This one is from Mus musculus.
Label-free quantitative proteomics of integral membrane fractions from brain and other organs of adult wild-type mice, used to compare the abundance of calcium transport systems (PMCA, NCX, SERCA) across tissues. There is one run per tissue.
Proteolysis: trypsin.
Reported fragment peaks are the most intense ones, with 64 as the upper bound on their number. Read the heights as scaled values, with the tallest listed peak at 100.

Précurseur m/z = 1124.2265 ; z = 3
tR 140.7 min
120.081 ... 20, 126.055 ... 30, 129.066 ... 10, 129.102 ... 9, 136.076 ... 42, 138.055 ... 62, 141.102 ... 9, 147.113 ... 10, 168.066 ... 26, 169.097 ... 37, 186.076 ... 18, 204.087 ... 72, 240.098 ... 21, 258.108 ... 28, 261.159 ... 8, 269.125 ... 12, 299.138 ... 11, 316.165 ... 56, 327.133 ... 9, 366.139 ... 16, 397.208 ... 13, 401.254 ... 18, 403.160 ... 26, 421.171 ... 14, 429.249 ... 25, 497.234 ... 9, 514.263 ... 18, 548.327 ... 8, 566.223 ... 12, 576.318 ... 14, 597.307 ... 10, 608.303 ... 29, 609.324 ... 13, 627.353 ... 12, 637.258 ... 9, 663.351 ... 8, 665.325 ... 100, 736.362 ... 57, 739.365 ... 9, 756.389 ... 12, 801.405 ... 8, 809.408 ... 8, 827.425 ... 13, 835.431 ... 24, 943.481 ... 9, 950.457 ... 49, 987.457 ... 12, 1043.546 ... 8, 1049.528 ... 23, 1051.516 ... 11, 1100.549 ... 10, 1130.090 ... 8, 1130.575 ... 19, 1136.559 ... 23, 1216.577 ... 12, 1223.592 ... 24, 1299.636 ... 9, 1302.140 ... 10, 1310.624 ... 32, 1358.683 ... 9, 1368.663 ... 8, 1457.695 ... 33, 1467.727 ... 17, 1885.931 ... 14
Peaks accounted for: {"y1 +K": 147.113, "y3 +SY": 397.208, "y5 +PN": 608.303, "y6 +G": 665.325, "y7 +A": 736.362, "y8 +V": 835.431, "y9 +D": 950.457, "y10 +V": 1049.528, "y11 +S": 1136.559, "y12 +S": 1223.592, "y13 +S": 1310.624, "y14 +F": 1457.695, "y18": 1885.931, "b5": 514.263, "b6 +L": 627.353, "b7 +E": 756.389, "b8 +A": 827.425, "b9 +C[+57.0215]": 987.457, "b10 +I": 1100.549, "b12 +QA": 1299.636, "y1-H2O": 129.102, "b3-H2O": 269.125, "b5-NH3": 497.234, "b7-NH3": 739.365, "b8-H2O": 809.408, "b13-H2O": 1368.663, "b14-H2O": 1467.727, "int. AG": 129.066, "int. PA-CO": 141.102, "int. PA": 169.097, "int. FI": 261.159, "int. PAF": 316.165, "int. PAFI": 429.249, "int. PAFIF": 576.318, "int. PAFIFS": 663.351, "imm F": 120.081, "imm Y": 136.076}
Potential peptides: {"GTQNLLEAC[+57.0215]IQASVPAFIFSSSVDVAGPNSYK": "99%"}
Mass error: +0.8 ppm